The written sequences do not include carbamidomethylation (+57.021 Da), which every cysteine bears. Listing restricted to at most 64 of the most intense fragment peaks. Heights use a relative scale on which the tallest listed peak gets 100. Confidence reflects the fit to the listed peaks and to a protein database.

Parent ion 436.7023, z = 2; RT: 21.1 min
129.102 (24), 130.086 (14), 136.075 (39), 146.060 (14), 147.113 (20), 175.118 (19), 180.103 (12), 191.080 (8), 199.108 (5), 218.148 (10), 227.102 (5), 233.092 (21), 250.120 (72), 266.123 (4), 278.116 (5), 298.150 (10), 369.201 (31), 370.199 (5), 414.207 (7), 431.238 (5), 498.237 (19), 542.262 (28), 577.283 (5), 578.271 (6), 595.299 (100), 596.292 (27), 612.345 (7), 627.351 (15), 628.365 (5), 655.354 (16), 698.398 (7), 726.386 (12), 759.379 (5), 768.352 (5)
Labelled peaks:
y1: 175.118
y3: 369.201
y4: 498.237
y5: 595.299
y5++: 298.150
b2: 278.116
y5-H2O: 577.283
y5-NH3: 578.271
a2: 250.120
int(PE-CO): 199.108
int(PE): 227.102
Imm-Y: 136.075
Top hit: NYPEGHR (98%)
Molecular formula: C37H53N13O12; Calculated mass: 871.3937 Da; Mass error: -4.1 ppm; Intensity explained: 54%; Cleavages seen: 4 of 6; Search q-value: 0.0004; Organism: Rattus norvegicus; Measured neutral mass: 871.390 Da; Order not fixed by the main ion series: N1-Y2, G5-H6

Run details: Sample organism: Rattus norvegicus. Peptides were generated by digestion with trypsin. Acquisition instrument: Q Exactive.